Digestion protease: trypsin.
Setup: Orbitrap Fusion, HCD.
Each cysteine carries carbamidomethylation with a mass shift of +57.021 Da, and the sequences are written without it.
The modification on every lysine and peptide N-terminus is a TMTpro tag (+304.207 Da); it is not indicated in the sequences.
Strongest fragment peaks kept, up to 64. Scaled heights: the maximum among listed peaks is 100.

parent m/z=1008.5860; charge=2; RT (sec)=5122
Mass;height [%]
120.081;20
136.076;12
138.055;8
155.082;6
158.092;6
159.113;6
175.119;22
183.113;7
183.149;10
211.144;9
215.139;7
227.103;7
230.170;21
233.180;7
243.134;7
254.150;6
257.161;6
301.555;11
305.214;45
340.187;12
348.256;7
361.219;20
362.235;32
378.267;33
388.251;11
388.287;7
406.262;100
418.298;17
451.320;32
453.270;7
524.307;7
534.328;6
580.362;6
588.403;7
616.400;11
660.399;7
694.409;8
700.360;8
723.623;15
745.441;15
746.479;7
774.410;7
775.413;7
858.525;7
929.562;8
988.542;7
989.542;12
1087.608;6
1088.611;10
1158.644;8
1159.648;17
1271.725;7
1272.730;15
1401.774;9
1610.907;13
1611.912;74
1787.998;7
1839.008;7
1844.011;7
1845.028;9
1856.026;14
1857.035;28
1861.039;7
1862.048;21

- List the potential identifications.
  TPLELAVTLGNLESVR
Confidence in the match: 99%

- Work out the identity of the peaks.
  158.092 y1-NH3, 175.119 y1, 257.161 y2-NH3, 305.214 tag ion, 340.187 int(PLE), 361.219 y3, 378.267 a1, 406.262 b1, 453.270 int(PLEL), 524.307 int(PLELA), 588.403 a3, 616.400 b3, 700.360 y6-NH3, 745.441 b4, 774.410 y7, 858.525 b5, 929.562 b6, 988.542 y9, 1087.608 y10, 1158.644 y11, 1271.725 y12, 1610.907 y15

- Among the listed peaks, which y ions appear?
  y1, y3, y7, y9, y10, y11, y12 and y15.

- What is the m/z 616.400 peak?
  The peak at m/z 616.400 comes from b3, that is, the first 3 residues (TPL), charge 1+.

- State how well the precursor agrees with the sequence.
  The m/z calculates to 1008.5866, so the error is -0.6 ppm.